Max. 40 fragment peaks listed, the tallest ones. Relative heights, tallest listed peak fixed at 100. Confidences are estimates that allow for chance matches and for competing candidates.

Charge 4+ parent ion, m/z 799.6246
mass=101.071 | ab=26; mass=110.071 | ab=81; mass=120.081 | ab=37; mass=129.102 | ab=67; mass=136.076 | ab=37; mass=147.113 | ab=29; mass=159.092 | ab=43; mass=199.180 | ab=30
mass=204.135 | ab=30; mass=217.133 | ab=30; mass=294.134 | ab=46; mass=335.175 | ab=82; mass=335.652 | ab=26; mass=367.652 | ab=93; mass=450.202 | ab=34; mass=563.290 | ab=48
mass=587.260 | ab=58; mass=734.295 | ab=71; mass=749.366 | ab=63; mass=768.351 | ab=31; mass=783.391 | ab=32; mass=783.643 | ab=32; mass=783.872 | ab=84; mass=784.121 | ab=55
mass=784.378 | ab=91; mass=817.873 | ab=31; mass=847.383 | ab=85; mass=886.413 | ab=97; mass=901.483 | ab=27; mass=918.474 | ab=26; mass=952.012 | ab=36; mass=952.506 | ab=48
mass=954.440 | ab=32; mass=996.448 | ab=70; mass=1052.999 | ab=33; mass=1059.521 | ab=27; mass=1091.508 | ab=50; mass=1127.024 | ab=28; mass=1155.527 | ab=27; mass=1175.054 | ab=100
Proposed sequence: RDPM[Oxidation]AM[Oxidation]LPFIGYHVGDYWQHWLDMGK - confident, 99%
Modifications: oxidation on M4 and oxidation on M6
Chemical formula: C147H207N37O38S3
Theoretical neutral mass: 3194.4565 Da
Error: +4.0 ppm
Cleavages seen: 14 of 25
Taxon: Akkermansia muciniphila
Identified fragments:
mass=101.071 | ab=26 | assignment=Imm-Q; mass=110.071 | ab=81 | assignment=Imm-H; mass=120.081 | ab=37 | assignment=Imm-F; mass=129.102 | ab=67 | assignment=y1-18; mass=136.076 | ab=37 | assignment=Imm-Y; mass=147.113 | ab=29 | assignment=y1; mass=159.092 | ab=43 | assignment=Imm-W; mass=199.180 | ab=30 | assignment=none
mass=204.135 | ab=30 | assignment=y2; mass=217.133 | ab=30 | assignment=none; mass=294.134 | ab=46 | assignment=b5^2; mass=335.175 | ab=82 | assignment=y3; mass=335.652 | ab=26 | assignment=none; mass=367.652 | ab=93 | assignment=b6^2; mass=450.202 | ab=34 | assignment=y4; mass=563.290 | ab=48 | assignment=y5
mass=587.260 | ab=58 | assignment=b5; mass=734.295 | ab=71 | assignment=b6; mass=749.366 | ab=63 | assignment=y6; mass=768.351 | ab=31 | assignment=y12^2; mass=783.391 | ab=32 | assignment=none; mass=783.643 | ab=32 | assignment=none; mass=783.872 | ab=84 | assignment=none; mass=784.121 | ab=55 | assignment=none
mass=784.378 | ab=91 | assignment=none; mass=817.873 | ab=31 | assignment=y13^2; mass=847.383 | ab=85 | assignment=b7; mass=886.413 | ab=97 | assignment=y7; mass=901.483 | ab=27 | assignment=none; mass=918.474 | ab=26 | assignment=none; mass=952.012 | ab=36 | assignment=none; mass=952.506 | ab=48 | assignment=none
mass=954.440 | ab=32 | assignment=b23^3; mass=996.448 | ab=70 | assignment=y16^2; mass=1052.999 | ab=33 | assignment=y17^2; mass=1059.521 | ab=27 | assignment=none; mass=1091.508 | ab=50 | assignment=b9; mass=1127.024 | ab=28 | assignment=none; mass=1155.527 | ab=27 | assignment=b19^2; mass=1175.054 | ab=100 | assignment=y19^2

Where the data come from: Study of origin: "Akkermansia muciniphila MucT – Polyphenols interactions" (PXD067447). The sample under study is from Akkermansia muciniphila ATCC BAA-835. Conditions of this sample: strain: MucT (ATCC BAA-835); material: cells; medium: basal medium; treatment: vehicle control; time: 21 h. The digestion used trypsin. The peptide ions were fragmented by HCD; the mass spectrometer was Orbitrap Exploris 480.